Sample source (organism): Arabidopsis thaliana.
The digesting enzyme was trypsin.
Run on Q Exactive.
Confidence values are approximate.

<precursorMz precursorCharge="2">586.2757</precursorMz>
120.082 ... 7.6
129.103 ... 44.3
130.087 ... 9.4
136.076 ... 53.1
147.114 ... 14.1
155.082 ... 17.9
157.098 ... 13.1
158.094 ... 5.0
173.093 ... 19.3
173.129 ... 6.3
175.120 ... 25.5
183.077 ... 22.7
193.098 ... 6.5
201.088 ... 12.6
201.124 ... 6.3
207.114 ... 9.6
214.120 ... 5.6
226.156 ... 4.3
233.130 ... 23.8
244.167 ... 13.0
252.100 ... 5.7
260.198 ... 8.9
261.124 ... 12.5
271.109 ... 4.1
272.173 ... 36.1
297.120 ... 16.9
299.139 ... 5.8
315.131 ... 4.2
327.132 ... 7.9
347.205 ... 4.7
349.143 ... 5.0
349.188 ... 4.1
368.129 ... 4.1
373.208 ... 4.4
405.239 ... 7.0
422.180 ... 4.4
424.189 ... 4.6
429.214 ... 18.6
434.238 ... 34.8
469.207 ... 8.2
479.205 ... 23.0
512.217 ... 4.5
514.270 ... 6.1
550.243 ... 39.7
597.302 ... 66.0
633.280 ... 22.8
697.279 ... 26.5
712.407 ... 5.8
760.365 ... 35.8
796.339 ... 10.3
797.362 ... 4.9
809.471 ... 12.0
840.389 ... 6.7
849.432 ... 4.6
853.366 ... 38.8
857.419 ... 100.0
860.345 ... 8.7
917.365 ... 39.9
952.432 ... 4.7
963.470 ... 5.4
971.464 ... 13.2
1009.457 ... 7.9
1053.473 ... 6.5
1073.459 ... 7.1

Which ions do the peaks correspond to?
175.120: y1+, 347.205: y3+, 434.238: y4+, 597.302: y5+, 760.365: y6+, 857.419: y7+, 429.214: y7++, 971.464: y8+, 201.088: b2+, 315.131: b3+, 158.094: y1-NH3+, 840.389: y7-NH3+, 183.077: b2-H2O+, 297.120: b3-H2O+, 173.093: a2+, 233.130: internal PY-CO, 261.124: internal PY, 424.189: internal PYY, 136.076: immonium Y

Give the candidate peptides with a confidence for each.
EANPYYSTAR (0.99)

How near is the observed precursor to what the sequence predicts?
Theoretical m/z 586.2726; mass error +5.4 ppm.